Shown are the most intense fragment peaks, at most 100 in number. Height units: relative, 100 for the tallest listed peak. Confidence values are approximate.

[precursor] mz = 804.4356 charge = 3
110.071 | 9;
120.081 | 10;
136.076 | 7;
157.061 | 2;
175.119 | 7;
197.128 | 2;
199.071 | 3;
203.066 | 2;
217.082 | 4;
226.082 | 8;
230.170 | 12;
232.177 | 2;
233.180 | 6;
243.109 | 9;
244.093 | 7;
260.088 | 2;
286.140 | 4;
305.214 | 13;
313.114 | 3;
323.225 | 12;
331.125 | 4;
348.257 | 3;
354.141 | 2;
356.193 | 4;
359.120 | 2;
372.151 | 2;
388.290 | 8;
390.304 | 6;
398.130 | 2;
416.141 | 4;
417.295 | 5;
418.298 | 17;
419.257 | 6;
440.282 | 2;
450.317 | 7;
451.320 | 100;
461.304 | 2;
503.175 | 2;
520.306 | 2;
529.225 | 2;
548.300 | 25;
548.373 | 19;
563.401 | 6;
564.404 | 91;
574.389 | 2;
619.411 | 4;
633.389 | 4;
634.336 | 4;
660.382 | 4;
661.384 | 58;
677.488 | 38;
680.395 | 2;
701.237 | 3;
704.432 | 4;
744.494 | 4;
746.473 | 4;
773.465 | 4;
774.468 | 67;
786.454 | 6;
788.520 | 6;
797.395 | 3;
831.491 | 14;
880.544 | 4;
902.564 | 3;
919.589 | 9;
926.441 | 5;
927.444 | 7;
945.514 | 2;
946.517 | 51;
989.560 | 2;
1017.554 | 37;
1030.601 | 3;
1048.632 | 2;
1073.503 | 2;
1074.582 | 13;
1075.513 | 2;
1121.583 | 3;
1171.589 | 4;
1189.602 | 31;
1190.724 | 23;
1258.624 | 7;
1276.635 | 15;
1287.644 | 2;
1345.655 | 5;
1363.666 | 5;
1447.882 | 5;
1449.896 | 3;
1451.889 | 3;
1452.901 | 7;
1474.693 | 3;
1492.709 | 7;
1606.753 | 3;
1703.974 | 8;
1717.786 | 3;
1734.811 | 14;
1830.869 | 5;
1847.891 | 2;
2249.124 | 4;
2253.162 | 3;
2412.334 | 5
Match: (+304.21)-NELLGDAGN(+0.98)SSENQLIK(+304.21) (0.99)
Mods: a TMTpro tag on the N-terminus, deamidation on N9 and a TMTpro tag on K17; Elemental formula: C90[13C]14H173N23[15N]4O37; Calculated monoisotopic mass: 2410.2837 Da; Intensity explained: 71%; Backbone bonds with an ion: 16 of 16; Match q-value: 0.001; Taxon: Rattus norvegicus; Measured neutral mass: 2410.285 Da; Order not shown by the fragments: none
Peaks accounted for: int. SE-18 at 199.071; int. N(+0.98)S at 203.066; int. SE at 217.082; int. EN-18 at 226.082; int. NQ at 243.109; int. EN at 244.093; int. GN(+0.98)S at 260.088; int. LGD at 286.140; tag ion at 305.214; int. SEN-18 at 313.114; int. SEN at 331.125; int. ENQ-18 at 354.141; int. NQL at 356.193; int. DAGN(+0.98) at 359.120; int. ENQ at 372.151; b1 at 419.257; y1 at 451.320; a2 at 520.306; b2 at 548.300; y2 at 564.404; a3 at 633.389; b3 at 661.384; y3 at 677.488; a4 at 746.473; b4 at 774.468; y4-17 at 788.520; b5 at 831.491; y5-17 at 902.564; y5 at 919.589; b6 at 946.517; a7 at 989.560; b7 at 1017.554; y6 at 1048.632; b8 at 1074.582; b9-18 at 1171.589; b9 at 1189.602; b10-18 at 1258.624; b10 at 1276.635; b11-18 at 1345.655; b11 at 1363.666; b12-18 at 1474.693; b12 at 1492.709; b13 at 1606.753; b14-17 at 1717.786; b14 at 1734.811; b15-17 at 1830.869; b15 at 1847.891

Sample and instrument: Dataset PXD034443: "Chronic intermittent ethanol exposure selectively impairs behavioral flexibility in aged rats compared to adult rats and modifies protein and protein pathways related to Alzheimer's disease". The biological source of the sample is Rattus norvegicus. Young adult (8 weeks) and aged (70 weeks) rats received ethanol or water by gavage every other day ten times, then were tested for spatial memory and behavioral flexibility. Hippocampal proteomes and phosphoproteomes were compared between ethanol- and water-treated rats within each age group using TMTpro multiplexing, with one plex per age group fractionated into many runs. Sample details: material: hippocampus; time: young adult (8 weeks old at start); tmt mix: ethanol gavage and water gavage rats; fraction: 18. Proteins were proteolysed with trypsin. Instrument | Q Exactive HF.